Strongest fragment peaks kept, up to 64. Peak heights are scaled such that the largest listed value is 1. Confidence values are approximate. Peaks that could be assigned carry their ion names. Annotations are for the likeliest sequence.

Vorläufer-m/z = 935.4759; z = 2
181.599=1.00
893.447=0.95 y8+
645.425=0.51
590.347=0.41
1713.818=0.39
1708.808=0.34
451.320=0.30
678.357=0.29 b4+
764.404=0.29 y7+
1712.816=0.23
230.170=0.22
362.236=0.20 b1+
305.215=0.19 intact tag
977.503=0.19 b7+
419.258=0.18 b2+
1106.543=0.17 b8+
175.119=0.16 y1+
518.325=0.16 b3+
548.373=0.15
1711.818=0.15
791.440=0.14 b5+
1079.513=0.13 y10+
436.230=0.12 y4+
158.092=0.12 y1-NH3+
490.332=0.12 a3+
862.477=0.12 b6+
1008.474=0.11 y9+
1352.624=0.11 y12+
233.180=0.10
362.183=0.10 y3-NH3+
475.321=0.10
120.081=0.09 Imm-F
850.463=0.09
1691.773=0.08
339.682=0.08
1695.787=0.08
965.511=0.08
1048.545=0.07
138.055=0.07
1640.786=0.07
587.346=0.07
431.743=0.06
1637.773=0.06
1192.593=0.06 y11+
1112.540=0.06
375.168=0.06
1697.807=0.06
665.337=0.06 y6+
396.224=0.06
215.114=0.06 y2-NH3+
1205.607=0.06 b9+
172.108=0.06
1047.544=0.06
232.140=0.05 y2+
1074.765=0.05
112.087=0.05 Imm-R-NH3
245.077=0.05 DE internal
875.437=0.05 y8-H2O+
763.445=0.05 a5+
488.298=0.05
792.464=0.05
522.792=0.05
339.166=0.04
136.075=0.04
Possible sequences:
#1 (+304.21)-GGVC(+57.02)IADEVQTGFGR, 0.99
Chemical formula: C73[13C]7H129N21[15N]2O26S
Mass error: -0.2 ppm
Share of listed intensity explained: 45%
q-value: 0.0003
Organism: Mus musculus
Observed mass: 1868.937 Da
Order not fixed by the main ion series: Q10-T11, G12-F13

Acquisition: This sample is of Mus musculus origin. Sample details: material: liver; mixed channels: liver from 8 mouse strains (129S1/SvImJ, A/J, C57BL/6J, CAST/EiJ, NOD/ShiLtJ, NZO/HlLtJ, PWK/PhJ, WSB/EiJ). Protein digestion was performed with trypsin. Spectra were recorded on Orbitrap Eclipse using HCD fragmentation.